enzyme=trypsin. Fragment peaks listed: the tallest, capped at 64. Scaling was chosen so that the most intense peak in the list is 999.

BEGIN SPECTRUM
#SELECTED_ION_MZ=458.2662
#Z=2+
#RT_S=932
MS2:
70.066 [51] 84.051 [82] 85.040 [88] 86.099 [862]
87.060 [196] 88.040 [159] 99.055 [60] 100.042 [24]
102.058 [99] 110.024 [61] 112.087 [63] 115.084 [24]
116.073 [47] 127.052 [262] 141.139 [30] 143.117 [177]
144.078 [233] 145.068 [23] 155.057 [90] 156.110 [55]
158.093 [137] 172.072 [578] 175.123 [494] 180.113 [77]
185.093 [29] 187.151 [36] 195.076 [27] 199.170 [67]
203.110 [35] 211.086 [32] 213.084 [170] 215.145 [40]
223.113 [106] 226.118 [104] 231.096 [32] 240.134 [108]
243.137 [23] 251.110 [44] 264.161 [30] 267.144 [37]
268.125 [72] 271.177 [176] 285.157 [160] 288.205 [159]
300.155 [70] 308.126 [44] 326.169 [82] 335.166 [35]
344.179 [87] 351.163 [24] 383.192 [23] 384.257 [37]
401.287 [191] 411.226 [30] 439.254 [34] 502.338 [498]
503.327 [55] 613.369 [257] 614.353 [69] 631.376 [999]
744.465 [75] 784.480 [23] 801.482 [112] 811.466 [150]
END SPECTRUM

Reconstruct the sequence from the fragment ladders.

A precursor at m/z 458.2662 with charge 2+ means a neutral mass of 914.518 Da.

y ladder as read from the C-terminus, with water plus a proton (19.018) as the base:
y2 288.205: +269.187 = a gap that could be L/I + R
y3 401.287: +113.082 = L/I
y4 502.338: +101.051 = T
y5 631.376: +129.038 = E
y6 744.465: +113.089 = L/I
y7 801.482: +57.017 = G
Step from the final y ion to the whole peptide (MH+): 114.04 = N

b series, N-terminal end first, starting from the mass of a proton (1.007):
b2 172.072: +171.065 = a gap that could be G + N
b3 285.157: +113.085 = L/I

From these steps alone: NGLETL<gap 269.187>. L = Leu or Ile.

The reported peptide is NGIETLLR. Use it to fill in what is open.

LR accounts for the 269.187 gap (calc. 269.185).
Whole peptide: calculated 914.519 Da, measured 914.518.

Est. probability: 0.99
Matched peaks:
y2: 288.205
y3: 401.287
y4: 502.338
y5: 631.376
y6: 744.465
y7: 801.482
b2: 172.072
b3: 285.157
y1-NH3: 158.093
y2-NH3: 271.177
y5-H2O: 613.369
y5-NH3: 614.353
b3-H2O: 267.144
a2: 144.078
ET-H2O internal: 213.084
TL internal: 215.145
ET internal: 231.096
IE internal: 243.137
GIE internal: 300.155
IET-H2O internal: 326.169
IET internal: 344.179
imm. L/I: 86.099
imm. E: 102.058
imm. R-NH3: 112.087